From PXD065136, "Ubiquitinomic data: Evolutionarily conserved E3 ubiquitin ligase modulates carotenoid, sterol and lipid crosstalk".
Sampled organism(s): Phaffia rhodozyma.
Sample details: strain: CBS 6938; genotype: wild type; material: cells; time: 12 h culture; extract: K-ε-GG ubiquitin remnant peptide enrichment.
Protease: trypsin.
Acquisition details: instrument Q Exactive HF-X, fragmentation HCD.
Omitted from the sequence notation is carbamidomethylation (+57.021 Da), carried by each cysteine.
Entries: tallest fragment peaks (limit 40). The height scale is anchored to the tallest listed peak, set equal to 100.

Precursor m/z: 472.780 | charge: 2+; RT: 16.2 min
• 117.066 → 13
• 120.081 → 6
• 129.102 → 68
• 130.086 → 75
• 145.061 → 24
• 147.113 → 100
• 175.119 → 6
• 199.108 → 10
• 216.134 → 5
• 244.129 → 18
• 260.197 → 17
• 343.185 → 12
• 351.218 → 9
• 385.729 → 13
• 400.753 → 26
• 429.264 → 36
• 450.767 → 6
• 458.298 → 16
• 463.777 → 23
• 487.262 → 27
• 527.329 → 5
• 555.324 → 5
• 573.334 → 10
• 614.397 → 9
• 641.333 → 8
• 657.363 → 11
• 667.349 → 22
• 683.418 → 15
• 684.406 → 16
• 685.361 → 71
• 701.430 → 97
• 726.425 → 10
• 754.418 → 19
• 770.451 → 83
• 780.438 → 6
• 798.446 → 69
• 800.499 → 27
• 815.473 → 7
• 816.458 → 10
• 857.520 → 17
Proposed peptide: SGVSRPTIK
Certainty: 99%
Modified residues: none
Molecular formula: C40H73N13O13
Protein match: Histone H1 (A0A0F7SU87)
Taxon: Phaffia rhodozyma
Assigned peaks:
• 117.066 → 13 "a2"
• 120.081 → 6 "?"
• 129.102 → 68 "y1-H2O"
• 130.086 → 75 "y1-NH3"
• 145.061 → 24 "b2"
• 147.113 → 100 "y1"
• 175.119 → 6 "?"
• 199.108 → 10 "internal-PT"
• 216.134 → 5 "a3"
• 244.129 → 18 "b3"
• 260.197 → 17 "y2"
• 343.185 → 12 "b7 2+"
• 351.218 → 9 "y6 2+"
• 385.729 → 13 "?"
• 400.753 → 26 "y7 2+"
• 429.264 → 36 "y8 2+"
• 450.767 → 6 "?"
• 458.298 → 16 "y4"
• 463.777 → 23 "precursor-H2O 2+"
• 487.262 → 27 "b5"
• 527.329 → 5 "?"
• 555.324 → 5 "?"
• 573.334 → 10 "?"
• 614.397 → 9 "y5"
• 641.333 → 8 "?"
• 657.363 → 11 "a7"
• 667.349 → 22 "b7-H2O"
• 683.418 → 15 "y6-H2O"
• 684.406 → 16 "y6-NH3"
• 685.361 → 71 "b7"
• 701.430 → 97 "y6"
• 726.425 → 10 "?"
• 754.418 → 19 "?"
• 770.451 → 83 "a8"
• 780.438 → 6 "b8-H2O"
• 798.446 → 69 "b8"
• 800.499 → 27 "y7"
• 815.473 → 7 "?"
• 816.458 → 10 "?"
• 857.520 → 17 "y8"